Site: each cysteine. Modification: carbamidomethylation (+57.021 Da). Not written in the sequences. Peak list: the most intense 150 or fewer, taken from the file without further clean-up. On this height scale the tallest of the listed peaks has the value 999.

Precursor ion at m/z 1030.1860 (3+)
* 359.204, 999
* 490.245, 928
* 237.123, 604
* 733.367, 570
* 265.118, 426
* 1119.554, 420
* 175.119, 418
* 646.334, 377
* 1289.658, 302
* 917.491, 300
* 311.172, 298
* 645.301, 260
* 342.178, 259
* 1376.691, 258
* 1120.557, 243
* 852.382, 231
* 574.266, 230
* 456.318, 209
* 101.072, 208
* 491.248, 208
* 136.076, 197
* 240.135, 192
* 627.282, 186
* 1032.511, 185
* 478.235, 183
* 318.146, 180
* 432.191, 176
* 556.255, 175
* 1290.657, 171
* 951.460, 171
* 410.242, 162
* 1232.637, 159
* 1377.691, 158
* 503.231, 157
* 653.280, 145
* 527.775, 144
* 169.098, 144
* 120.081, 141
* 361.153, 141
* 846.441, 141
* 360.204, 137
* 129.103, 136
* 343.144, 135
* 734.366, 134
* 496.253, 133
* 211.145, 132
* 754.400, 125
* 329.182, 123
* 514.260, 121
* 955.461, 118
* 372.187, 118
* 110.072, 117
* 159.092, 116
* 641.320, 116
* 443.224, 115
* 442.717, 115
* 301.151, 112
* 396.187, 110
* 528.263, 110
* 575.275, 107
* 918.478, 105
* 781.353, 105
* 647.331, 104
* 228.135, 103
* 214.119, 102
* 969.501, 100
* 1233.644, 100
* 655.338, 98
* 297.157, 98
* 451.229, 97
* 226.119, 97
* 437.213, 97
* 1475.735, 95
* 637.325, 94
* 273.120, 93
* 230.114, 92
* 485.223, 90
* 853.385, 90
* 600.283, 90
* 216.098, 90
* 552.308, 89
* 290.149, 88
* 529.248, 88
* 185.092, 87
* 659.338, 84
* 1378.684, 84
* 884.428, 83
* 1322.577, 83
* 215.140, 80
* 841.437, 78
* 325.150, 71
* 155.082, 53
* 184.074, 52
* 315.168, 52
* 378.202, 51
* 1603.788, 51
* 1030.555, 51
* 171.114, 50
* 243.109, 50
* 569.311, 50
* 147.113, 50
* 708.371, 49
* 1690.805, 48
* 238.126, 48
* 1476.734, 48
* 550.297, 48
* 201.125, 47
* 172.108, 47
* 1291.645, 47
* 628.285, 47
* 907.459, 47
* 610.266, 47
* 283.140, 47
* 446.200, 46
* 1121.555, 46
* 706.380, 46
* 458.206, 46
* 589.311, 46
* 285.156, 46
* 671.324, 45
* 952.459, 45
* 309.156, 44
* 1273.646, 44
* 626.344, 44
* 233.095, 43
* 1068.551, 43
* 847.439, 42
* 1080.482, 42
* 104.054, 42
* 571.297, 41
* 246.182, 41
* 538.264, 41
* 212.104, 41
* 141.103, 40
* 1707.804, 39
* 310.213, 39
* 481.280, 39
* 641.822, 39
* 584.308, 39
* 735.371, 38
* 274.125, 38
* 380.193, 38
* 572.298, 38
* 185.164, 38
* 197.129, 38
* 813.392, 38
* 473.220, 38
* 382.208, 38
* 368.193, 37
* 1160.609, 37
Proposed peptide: MTQAAAAPAAAVSSAVSGAVSGISDAISGVMPSR
Probability correct: 0.99
Elemental formula: C128H218N38O46S2; Monoisotopic mass: 3087.5329 Da; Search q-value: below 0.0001; Neutral mass: 3087.536 Da
Annotation: Imm-Q 101.07, Imm-M 104.05, int. AP-CO 141.10, int. AP 169.10, int. AV 171.11, y1 175.12, int. PS 185.09, int. IS 201.13, int. TQ-H2O 212.10, int. AAA 214.12, int. SGA 216.10, int. GAV 228.14, int. TQ 230.11, b2 233.10, int. AAP 240.14, int. TQA-H2O 283.14, int. AAAA 285.16, int. TQA 301.15, int. AAAP 311.17, int. AVSG 315.17, int. AAVS 329.18, y3-NH3 342.18, b3-H2O 343.14, y3 359.20, y3 iso1 360.20, b3 361.15, int. TQAA 372.19, int. PAAAV 410.24, b4 432.19, y4-NH3 473.22, b5-H2O 485.22, y4 490.25, y4 iso1 491.25, b5 503.23, b6-H2O 556.26, y5-H2O 571.30, b6 574.27, y5 589.31, b7-H2O 627.28, b7-H2O iso1 628.29, b7 645.30, y6 646.33, y7 733.37, y7 iso1 734.37, y7 iso2 735.37, b9 813.39, y8 846.44, y8 iso1 847.44, b10 884.43, y9 917.49, b11 955.46, y10 1032.51, y11 1119.55, y11 iso1 1120.56, y11 iso2 1121.56, y12 1232.64, y12 iso1 1233.64, y13 1289.66, y13 iso1 1290.66, y14 1376.69, y14 iso1 1377.69, y14 iso2 1378.68, y15 1475.74, y15 iso1 1476.73, y17 1603.79

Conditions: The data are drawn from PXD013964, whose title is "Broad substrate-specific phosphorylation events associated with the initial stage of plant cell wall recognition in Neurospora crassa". The biological source of the sample is Neurospora crassa. Conditions of this sample: strain: FGSC 2489; genotype: wild type; medium: Vogel's salts, pre-grown on 2% sucrose; treatment: D-galacturonic acid + L-rhamnose; dose: 1 mM each; time: 2 minute. The proteins were cleaved with trypsin. Measured on Q Exactive.